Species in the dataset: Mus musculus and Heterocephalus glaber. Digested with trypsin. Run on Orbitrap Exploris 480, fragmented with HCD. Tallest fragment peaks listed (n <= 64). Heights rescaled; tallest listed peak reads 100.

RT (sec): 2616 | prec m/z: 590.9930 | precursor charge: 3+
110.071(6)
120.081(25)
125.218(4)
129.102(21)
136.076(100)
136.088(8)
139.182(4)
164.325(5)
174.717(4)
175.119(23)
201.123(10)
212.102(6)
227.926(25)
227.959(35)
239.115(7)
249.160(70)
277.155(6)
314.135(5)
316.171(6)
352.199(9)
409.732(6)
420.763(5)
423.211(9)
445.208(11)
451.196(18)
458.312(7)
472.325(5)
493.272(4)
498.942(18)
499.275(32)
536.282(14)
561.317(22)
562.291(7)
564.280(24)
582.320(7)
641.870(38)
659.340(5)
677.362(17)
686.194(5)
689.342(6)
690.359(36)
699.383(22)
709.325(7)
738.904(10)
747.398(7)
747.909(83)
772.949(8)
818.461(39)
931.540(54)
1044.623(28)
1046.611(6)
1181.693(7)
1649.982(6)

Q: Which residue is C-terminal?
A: Arginine (R).

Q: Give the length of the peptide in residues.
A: It contains 15 residues.

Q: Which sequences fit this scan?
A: YLPDTHLLKECGLLR
P(correct): 0.99

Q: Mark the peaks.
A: H immonium 110.071, Y immonium 136.076, y1 175.119, internal TH 239.115, a2 249.160, b2 277.155, internal PDT 314.135, internal THL 352.199, y7^2 409.732, internal PDTH 451.196, y4 458.312, y13^3 498.942, y13^3+i 499.275, y5 561.317, internal PDTHL 564.280, y11^2 641.870, internal PDTHLL 677.362, y6 690.359, y12^2 699.383, b6-H2O 709.325, y13-H2O^2 738.904, y13^2 747.909, y7 818.461, y8 931.540, y9 1044.623, y10 1181.693